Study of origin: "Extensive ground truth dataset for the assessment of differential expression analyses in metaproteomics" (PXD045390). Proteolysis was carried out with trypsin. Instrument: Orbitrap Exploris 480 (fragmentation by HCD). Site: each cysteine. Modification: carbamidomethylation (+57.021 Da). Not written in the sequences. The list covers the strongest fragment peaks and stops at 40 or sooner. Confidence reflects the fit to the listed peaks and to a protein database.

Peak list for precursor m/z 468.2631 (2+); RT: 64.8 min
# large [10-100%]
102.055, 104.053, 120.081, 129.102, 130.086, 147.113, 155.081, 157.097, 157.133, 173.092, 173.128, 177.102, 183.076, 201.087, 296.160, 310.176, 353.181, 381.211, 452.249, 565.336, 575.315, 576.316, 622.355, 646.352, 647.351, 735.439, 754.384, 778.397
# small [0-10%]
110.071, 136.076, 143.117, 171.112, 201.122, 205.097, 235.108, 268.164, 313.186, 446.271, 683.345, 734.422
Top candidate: EALGLAAYK, high
Mods: none | Formula: C43H70N10O13 | Mass error: -0.8 ppm | Explained intensity: 60% | Backbone bonds with an ion: 7 of 8 | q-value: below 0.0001 | Observed mass: 934.512 Da | Stretches of unproven order: E1-A2
Marked peaks:
a1	102.055
y1-18	129.102
y1-17	130.086
imm(Y)	136.076
internal LG-28	143.117
y1	147.113
internal LG	171.112
a2	173.092
b2-18	183.076
b2	201.087
internal AY	235.108
b3-18	296.160
y2	310.176
internal GLAA	313.186
b4-18	353.181
y3	381.211
y4	452.249
y5	565.336
y6	622.355
y7	735.439